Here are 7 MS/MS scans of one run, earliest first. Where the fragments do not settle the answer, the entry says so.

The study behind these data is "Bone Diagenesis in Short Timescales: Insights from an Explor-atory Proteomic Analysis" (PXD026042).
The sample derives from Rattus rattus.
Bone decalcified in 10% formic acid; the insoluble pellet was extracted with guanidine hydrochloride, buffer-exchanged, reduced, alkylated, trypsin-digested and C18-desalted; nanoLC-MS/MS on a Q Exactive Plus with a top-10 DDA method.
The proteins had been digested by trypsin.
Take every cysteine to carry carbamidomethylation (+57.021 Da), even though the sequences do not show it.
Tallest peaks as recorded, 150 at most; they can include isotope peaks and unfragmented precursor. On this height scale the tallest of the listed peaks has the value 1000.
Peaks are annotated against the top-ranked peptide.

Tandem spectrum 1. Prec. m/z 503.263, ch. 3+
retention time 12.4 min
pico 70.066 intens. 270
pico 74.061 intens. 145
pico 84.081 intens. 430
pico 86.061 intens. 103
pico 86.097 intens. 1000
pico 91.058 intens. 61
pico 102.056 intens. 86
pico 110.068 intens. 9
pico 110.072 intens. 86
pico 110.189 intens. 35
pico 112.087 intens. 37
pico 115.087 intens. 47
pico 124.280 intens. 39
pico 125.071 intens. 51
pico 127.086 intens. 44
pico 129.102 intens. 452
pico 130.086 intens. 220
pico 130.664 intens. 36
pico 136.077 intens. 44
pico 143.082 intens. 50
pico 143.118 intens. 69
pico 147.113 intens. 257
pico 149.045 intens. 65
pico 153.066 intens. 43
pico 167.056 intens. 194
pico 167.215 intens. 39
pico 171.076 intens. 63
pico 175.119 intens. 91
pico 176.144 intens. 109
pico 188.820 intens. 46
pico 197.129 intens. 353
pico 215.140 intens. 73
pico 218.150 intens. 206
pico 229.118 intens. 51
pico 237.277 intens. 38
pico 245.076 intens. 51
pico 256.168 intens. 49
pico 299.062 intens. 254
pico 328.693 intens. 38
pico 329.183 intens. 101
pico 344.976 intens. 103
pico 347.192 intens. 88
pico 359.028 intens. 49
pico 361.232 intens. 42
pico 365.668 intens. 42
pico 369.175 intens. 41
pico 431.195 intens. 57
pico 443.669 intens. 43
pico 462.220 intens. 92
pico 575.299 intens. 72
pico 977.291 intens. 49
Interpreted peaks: none
ID: no reliable match

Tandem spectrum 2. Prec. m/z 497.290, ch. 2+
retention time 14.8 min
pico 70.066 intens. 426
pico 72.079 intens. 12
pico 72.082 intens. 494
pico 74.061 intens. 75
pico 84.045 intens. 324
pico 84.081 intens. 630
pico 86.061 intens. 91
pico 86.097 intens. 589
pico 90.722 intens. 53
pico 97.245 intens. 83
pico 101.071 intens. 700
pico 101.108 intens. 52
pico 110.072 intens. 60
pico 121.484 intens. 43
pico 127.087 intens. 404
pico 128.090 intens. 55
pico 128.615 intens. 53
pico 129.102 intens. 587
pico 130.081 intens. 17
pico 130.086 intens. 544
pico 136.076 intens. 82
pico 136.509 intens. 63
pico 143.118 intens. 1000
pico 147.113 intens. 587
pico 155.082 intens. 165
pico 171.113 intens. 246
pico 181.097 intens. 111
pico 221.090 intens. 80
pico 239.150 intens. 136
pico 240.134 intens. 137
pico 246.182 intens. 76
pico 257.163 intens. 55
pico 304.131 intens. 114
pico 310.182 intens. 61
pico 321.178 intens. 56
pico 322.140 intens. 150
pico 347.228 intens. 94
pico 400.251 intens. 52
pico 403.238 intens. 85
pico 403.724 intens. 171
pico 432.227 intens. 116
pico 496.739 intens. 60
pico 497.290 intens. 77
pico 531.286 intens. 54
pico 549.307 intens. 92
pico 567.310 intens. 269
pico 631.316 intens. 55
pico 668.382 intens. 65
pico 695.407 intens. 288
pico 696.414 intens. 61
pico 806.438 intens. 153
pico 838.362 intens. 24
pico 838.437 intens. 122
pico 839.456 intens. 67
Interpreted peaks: y1 +K = 147.113, y2 +V = 246.182, y3 +T = 347.228, y5 +GY = 567.310, y6 +K = 695.407, b2 +GL = 171.113, y1-H2O = 129.102, y1-NH3 = 130.086, y5-H2O = 549.307, y7-NH3 = 806.438, y7-NH3++ = 403.724, a2 = 143.118, p++ = 497.290, int. GY = 221.090, int. QK = 257.163, int. GYT-H2O = 304.131, int. GYT = 322.140, Imm-V = 72.082, Imm-T = 74.061, Imm-Q-NH3 = 84.045, Imm-K-NH3 = 84.081, Imm-L/I = 86.097, Imm-Q = 101.071, Imm-K = 101.108, Imm-Y = 136.076, y6 iso1 = 696.414
ID: GLQKGYTVK
Conf.: fairly high
Next best: none close

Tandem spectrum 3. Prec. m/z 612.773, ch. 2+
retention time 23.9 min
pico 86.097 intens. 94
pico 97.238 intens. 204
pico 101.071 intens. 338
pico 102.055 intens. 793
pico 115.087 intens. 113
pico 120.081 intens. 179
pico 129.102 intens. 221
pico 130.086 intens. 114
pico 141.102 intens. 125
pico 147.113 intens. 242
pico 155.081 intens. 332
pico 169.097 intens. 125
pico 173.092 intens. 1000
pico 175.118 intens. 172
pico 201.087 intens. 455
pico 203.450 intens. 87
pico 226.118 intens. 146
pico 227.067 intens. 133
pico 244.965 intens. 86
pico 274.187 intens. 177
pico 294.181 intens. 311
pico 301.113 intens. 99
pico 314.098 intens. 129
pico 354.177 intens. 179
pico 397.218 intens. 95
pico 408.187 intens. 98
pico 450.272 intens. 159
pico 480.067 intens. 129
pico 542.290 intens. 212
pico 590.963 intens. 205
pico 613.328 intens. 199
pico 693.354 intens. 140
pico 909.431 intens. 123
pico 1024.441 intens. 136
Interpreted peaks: y1 +K = 147.113, y2 +F = 294.181, y4 +GV = 450.272, y6 +EN = 693.354, y8 +SE = 909.431, b2 +AE = 201.087, y1-H2O = 129.102, y1-NH3 = 130.086, a2 = 173.092, int. ENG = 301.113, Imm-E = 102.055, Imm-F = 120.081
ID: AEDSEENGVFK
Conf.: high
Next best: none close

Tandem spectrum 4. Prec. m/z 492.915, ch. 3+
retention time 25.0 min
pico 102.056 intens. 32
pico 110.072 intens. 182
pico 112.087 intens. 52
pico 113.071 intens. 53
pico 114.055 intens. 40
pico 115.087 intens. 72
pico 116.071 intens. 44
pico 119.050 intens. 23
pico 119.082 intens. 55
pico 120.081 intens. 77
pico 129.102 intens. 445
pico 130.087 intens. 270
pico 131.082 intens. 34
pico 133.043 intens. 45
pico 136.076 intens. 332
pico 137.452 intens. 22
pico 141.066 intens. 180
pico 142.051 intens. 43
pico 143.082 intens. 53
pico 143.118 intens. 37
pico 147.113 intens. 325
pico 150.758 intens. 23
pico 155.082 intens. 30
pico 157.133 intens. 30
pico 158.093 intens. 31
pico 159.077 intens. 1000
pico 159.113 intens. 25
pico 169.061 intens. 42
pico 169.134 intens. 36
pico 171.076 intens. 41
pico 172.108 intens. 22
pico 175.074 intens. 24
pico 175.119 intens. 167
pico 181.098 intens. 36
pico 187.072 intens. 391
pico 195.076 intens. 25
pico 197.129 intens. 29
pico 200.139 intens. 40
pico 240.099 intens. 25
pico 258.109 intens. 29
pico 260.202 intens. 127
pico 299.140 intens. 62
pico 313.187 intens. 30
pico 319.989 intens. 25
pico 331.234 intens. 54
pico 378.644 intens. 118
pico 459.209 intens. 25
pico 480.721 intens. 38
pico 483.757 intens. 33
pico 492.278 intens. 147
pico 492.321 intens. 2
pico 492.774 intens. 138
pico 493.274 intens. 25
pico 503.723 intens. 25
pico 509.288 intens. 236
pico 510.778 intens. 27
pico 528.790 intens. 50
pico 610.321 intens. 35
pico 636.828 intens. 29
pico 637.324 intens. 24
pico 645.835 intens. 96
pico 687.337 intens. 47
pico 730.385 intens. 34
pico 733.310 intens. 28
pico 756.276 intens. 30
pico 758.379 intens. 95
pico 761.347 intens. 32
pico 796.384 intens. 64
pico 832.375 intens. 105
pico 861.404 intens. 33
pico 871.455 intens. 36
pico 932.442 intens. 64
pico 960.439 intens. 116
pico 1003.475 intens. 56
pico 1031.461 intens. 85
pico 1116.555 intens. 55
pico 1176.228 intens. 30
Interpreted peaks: y1 +K = 147.113, y3 +AL = 331.234, y9++ = 509.288, y11++ +SD = 610.321, y12++ +A = 645.835, b2 +DA = 187.072, b3 +A = 258.109, y1-H2O = 129.102, y1-NH3 = 130.087, y12-H2O++ = 636.828, b2-H2O = 169.061, b3-H2O = 240.099, a2 = 159.077, int. AA-CO = 115.087, int. AA = 143.082, int. QAL = 313.187, Imm-R-NH3 = 112.087, y12-H2O++ iso1 = 637.324
ID: DAASDTRDSVQALK
Conf.: fairly high
Next best: none close

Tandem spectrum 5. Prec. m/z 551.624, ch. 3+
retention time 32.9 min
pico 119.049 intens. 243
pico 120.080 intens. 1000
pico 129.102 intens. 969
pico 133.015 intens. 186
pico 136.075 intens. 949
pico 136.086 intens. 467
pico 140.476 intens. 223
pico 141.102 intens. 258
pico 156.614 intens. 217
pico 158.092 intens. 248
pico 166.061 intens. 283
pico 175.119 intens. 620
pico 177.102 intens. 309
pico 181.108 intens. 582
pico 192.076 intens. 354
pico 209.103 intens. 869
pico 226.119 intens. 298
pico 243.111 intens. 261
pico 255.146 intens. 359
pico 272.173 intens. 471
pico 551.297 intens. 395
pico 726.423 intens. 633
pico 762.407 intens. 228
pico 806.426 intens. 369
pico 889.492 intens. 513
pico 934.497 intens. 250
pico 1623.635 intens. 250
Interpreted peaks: none
ID: unassigned

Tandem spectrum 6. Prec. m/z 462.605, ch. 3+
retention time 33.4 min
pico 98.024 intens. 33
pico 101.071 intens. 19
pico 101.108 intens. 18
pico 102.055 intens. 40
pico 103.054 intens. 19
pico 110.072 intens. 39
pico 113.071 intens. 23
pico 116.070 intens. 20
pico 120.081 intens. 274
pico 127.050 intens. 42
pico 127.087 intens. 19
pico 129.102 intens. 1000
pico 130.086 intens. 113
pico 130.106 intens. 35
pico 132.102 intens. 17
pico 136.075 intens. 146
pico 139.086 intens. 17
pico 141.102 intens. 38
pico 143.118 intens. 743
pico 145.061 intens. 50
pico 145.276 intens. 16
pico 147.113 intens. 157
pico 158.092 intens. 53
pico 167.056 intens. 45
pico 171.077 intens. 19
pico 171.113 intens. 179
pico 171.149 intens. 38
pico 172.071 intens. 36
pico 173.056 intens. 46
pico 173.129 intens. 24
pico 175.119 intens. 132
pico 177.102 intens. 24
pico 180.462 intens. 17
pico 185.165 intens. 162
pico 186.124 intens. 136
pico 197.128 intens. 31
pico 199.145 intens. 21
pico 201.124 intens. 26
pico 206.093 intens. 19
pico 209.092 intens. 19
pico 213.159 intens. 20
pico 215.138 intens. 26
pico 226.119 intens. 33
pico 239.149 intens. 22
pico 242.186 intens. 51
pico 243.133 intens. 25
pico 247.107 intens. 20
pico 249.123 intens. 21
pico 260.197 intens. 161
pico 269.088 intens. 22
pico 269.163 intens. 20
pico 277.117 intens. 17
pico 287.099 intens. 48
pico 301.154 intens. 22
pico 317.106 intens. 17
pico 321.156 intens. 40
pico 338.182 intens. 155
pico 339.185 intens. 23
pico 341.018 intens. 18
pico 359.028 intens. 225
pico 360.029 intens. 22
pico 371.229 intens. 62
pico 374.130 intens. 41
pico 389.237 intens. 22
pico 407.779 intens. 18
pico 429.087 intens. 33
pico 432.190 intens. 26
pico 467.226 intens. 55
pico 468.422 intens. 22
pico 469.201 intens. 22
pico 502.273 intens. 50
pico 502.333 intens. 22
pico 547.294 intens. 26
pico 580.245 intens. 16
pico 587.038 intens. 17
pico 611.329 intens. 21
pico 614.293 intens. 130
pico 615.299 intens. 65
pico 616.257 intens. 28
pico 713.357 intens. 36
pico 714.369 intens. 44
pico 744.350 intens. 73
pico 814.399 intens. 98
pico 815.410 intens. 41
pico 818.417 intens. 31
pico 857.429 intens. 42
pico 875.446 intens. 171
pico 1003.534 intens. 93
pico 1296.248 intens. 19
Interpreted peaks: y1 +K = 147.113, y2 +I = 260.197, y3 +E = 389.237, y7 = 818.417, y8 +G = 875.446, y9 +K = 1003.534, y9++ = 502.273, b2 +AV = 171.113, y1-H2O = 129.102, y1-NH3 = 130.086, y3-H2O = 371.229, y6-NH3 = 714.369, y8-H2O = 857.429, a2 = 143.118, a3 = 242.186, int. GSND = 374.130, Imm-K = 101.108, Imm-E = 102.055, y1-H2O iso1 = 130.106
ID: AVVLKGSNDLEIK
Conf.: high
Next best: none close

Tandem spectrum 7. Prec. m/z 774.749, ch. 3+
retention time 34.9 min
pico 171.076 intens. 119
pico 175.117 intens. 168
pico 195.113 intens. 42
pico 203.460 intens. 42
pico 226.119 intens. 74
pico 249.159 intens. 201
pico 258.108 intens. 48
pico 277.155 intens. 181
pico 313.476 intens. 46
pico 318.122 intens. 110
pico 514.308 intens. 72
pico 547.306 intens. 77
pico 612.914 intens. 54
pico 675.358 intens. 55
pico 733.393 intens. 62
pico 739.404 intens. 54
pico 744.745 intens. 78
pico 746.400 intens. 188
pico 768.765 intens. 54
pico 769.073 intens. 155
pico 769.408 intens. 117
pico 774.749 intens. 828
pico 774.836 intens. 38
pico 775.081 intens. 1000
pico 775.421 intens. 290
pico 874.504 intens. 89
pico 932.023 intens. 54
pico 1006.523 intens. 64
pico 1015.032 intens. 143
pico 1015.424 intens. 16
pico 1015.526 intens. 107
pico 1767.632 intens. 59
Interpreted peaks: y1 +R = 175.117, y4 +LVC = 547.306, y5 +Q = 675.358, y6 +A = 746.400, y7 +K = 874.504, b2 +YL = 277.155, b8++ = 514.308, y2-NH3 = 318.122, y16-NH3++ = 1015.032, a2 = 249.159, p-NH3+++ = 769.073, p+++ = 774.749, p-NH3+++ iso1 = 769.408, p+++ iso1 = 775.081, p+++ iso2 = 775.421, y16-NH3++ iso1 = 1015.526
ID: YLLVRRPECFNKAQLVCR
Conf.: fairly high
Next best: none close